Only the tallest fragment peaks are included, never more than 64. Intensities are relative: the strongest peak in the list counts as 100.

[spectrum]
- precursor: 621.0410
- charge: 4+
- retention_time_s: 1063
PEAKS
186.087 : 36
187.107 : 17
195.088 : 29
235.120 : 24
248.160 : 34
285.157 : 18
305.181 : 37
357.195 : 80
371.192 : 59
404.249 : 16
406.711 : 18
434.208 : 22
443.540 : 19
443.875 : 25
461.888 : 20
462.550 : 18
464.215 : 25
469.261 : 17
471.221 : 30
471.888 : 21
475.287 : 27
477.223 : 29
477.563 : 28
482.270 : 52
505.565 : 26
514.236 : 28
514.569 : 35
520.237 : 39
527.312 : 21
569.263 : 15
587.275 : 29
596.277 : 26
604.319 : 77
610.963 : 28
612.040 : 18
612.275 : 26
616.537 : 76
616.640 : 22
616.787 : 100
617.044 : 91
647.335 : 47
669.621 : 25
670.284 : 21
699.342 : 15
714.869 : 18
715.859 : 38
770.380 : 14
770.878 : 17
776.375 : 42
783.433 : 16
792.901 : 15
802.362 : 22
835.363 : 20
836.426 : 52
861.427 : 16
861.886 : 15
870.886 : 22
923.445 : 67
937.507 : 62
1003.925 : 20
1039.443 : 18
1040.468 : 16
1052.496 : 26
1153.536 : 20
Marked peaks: 195.088: int GH, 248.160: y2, 305.181: y3, 371.192: b7++, 404.249: y4, 406.711: b8++, 443.540: b12+++, 443.875: b12+++ 13C, 475.287: y5, 477.223: b13+++, 520.237: b14+++, 569.263: b15+++, 587.275: b11-H2O++, 596.277: b11++, 604.319: b6, 612.275: b16+++, 616.537: p-H2O++++, 616.787: p-NH3++++, 617.044: p-NH3++++ 13C, 647.335: y7, 669.621: b18+++, 776.375: y8, 835.363: y15++, 861.886: y16-H2O++, 870.886: y16++, 923.445: y9, 1003.925: b18++, 1039.443: b19++, 1052.496: y10, 1153.536: y11
Assignment: VRFSGGHADYTHTEFEGDAVGTK
Assignment confidence: 99%
Molecular formula: C108H157N31O37
Error: -0.3 ppm
Cleavages seen: 13 of 22
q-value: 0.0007
Stretches of unproven order: V1-G6, D9-T11, G17-D18, T22-K23

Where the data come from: The sample was obtained from Caulobacter vibrioides NA1000. Sample conditions: strain: NA1000; material: cells; genotype: wild type; time: exponential phase; medium: PYE; extract: SCX fraction, IMAC phosphopeptide enrichment. The digestion used trypsin. Recorded with HCD fragmentation (instrument: Q Exactive).